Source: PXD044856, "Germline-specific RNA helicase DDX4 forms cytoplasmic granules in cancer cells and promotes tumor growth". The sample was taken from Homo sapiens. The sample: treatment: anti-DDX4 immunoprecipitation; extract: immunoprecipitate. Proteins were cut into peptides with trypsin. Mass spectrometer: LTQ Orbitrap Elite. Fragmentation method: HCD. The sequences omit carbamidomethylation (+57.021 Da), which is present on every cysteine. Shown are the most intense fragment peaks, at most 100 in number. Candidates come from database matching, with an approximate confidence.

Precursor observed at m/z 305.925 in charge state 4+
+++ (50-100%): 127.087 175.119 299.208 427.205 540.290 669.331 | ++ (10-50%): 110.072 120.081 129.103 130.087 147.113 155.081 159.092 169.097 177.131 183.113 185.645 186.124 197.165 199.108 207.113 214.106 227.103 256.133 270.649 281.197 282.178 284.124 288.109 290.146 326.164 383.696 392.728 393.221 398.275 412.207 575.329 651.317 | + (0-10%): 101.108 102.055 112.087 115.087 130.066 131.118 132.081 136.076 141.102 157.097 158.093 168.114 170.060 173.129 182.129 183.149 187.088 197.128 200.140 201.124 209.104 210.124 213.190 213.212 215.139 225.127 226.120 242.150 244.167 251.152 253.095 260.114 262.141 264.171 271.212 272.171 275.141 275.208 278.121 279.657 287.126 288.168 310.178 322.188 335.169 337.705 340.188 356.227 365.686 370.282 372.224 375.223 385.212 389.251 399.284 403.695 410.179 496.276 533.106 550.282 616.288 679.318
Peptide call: KGLVGPELHDR
Conf.: 99%
Other candidates: none found
Chemical formula: C53H89N17O16
Theoretical neutral mass: 1219.6673 Da
Bond coverage: 9 of 10
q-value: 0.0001
Protein: Plectin (PLEC, Q15149)
Protein positions: 3887-3897
Species: Homo sapiens
Residues the ladder does not order: K1-G2
Assigned peaks:
  175.119 y(1)
  290.146 y(2)
  427.205 y(3)
  214.106 y(3) 2+
  540.290 y(4)
  270.649 y(4) 2+
  669.331 y(5)
  335.169 y(5) 2+
  383.696 y(6) 2+
  256.133 y(6) 3+
  412.207 y(7) 2+
  275.141 y(7) 3+
  186.124 b(2)
  299.208 b(3)
  398.275 b(4)
  158.093 y(1)-NH3
  410.179 y(3)-NH3
  651.317 y(5)-H2O
  326.164 y(5)-H2O 2+
  403.695 y(7)-NH3 2+
  168.114 b(2)-H2O
  169.097 b(2)-NH3
  281.197 b(3)-H2O
  282.178 b(3)-NH3
  141.102 b(3)-H2O 2+
  101.108 a(1)
  271.212 a(3)
  370.282 a(4)
  127.087 internal GP-CO
  129.103 internal VG-CO
  155.081 internal GP
  157.097 internal VG
  199.108 internal PE-CO
  227.103 internal PE
  251.152 internal LH
  253.095 internal HD
  284.124 internal GPE
  340.188 internal PEL
  102.055 Imm-E
  110.072 Imm-H
  112.087 Imm-R-NH3